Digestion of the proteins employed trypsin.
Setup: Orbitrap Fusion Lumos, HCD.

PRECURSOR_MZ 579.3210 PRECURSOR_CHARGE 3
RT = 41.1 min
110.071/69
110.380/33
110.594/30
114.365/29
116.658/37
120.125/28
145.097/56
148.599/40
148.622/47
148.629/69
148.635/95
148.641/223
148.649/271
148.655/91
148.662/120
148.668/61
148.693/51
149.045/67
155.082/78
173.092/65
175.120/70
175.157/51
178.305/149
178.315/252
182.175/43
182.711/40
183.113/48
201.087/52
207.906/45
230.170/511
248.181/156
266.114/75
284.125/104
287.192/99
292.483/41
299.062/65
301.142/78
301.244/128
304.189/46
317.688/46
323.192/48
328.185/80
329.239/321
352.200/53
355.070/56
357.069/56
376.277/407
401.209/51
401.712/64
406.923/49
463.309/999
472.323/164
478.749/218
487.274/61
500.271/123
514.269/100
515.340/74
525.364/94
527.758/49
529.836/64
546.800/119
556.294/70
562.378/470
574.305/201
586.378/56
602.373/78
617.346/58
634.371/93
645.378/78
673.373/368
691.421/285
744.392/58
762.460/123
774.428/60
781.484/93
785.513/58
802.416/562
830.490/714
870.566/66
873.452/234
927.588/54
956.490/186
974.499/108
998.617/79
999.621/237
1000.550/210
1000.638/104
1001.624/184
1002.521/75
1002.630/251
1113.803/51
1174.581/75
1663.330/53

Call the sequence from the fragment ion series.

Since the precursor at m/z 579.3210 has charge 3+, its neutral mass is 1734.941 Da.

Start at 19.018 (water plus a proton) and follow the y series from the C-terminus:
y1 376.277: +357.259 = K(+229.16)
y2 463.309: +87.032 = S
y3 562.378: +99.069 = V
y4 691.421: +129.043 = E
y5 762.460: +71.039 = A
Delta mass, final y ion to intact peptide (MH+): 973.49 = an unread stretch

The b ladder begins at 1.007 (a proton) and is read from the N-terminus:
b2 487.274: +486.267 = a gap consistent with A + W, or E + Q, after taking off the terminal +229.16
b3 574.305: +87.031 = S
b4 673.373: +99.068 = V
b5 802.416: +129.043 = E
b6 873.452: +71.036 = A
b7 974.499: +101.047 = T
b9 1174.581: +200.082 = a gap consistent with A + E
From the final b ion to the full peptide (MH+, water subtracted): 543.36 = a gap consistent with K(+229.16) + W

These steps get as far as [486.267]SVEATAEVSK[TMT6plex], leaving the gaps open.

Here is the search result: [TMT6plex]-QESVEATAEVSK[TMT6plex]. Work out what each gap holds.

Gap 486.267 -> [TMT6plex]-QE (486.264)
Total: 1734.941 Da calculated, 1734.941 Da from the precursor.

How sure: near certain
Assigned peaks:
tag ion 230.170
y(1) 376.277
y(2) 463.309
b(2) 487.274
b(3)-H2O 556.294
y(3) 562.378
b(3) 574.305
a(4) 645.378
b(4) 673.373
y(4) 691.421
y(5) 762.460
b(5) 802.416
b(6) 873.452
b(7)-H2O 956.490
b(7) 974.499
b(9) 1174.581